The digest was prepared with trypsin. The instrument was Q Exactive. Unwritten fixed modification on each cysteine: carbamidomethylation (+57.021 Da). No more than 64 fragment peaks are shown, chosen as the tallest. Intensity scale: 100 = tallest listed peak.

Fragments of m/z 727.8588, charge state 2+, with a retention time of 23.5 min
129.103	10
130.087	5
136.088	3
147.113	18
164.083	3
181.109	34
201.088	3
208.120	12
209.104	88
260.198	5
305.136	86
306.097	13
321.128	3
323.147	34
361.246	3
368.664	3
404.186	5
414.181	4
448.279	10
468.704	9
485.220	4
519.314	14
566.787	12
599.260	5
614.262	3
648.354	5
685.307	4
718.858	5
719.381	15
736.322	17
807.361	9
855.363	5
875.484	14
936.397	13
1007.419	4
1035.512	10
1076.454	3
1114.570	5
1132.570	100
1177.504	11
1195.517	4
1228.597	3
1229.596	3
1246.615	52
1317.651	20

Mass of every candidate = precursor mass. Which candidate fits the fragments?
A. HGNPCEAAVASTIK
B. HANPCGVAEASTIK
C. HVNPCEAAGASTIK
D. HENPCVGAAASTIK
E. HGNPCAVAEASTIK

Answer B: HANPCGVAEASTIK. Tally of matched b and y ions: 10 for A, 21 for B, 10 for C, 10 for D and 16 for E.

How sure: secure
Peak labels: 1132.570 (y11); 209.104 (b2); 305.136 (b3-H2O); 1246.615 (y12); 181.109 (a2); 323.147 (b3); 1317.651 (y13); 147.113 (y1); 736.322 (b7); 875.484 (y9); 519.314 (y5); 936.397 (b9); 566.787 (y11(2+)); 1177.504 (b12-H2O); 1035.512 (y10); 129.103 (y1-H2O); 448.279 (y4); 468.704 (b9(2+)); 807.361 (b8); 260.198 (y2); 130.087 (y1-NH3); 404.186 (b8(2+)); 648.354 (y6); 1114.570 (y11-H2O); 718.858 (precursor-H2O(2+)); 1195.517 (b12); 485.220 (int(PCGVA)); 414.181 (int(PCGV)); 368.664 (b7(2+)); 1229.596 (y12-NH3); 1228.597 (y12-H2O); 1076.454 (b11-H2O); 201.088 (int(AE)); 614.262 (int(PCGVAE)); 361.246 (y3)